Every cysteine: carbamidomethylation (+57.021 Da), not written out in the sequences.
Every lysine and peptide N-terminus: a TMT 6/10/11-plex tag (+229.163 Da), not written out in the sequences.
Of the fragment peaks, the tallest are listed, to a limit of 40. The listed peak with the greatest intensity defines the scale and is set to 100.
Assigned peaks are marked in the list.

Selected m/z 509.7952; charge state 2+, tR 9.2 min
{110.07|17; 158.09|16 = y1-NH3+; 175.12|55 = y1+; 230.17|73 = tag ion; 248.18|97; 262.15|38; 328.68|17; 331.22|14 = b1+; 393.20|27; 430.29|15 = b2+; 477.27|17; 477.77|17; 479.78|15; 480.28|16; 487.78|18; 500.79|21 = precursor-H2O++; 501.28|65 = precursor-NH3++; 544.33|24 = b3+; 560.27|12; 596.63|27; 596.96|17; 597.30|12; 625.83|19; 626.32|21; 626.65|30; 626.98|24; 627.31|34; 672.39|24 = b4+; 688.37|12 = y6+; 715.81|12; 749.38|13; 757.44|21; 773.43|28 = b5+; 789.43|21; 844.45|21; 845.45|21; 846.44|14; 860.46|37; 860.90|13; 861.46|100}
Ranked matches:
* TVNQTAR (confidence 0.98)
PTMs: only the fixed ones
Calculated mass: 1017.5770 Da
Intensity explained: 32%
Backbone bonds with an ion: 6 of 6
Order taken from the database: none

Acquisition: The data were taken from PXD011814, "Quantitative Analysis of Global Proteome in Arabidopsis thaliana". Species of origin: Arabidopsis thaliana. Experimental condition: material: seedling. The proteins had been digested by trypsin. The spectra come from Q Exactive, and fragmentation was by HCD.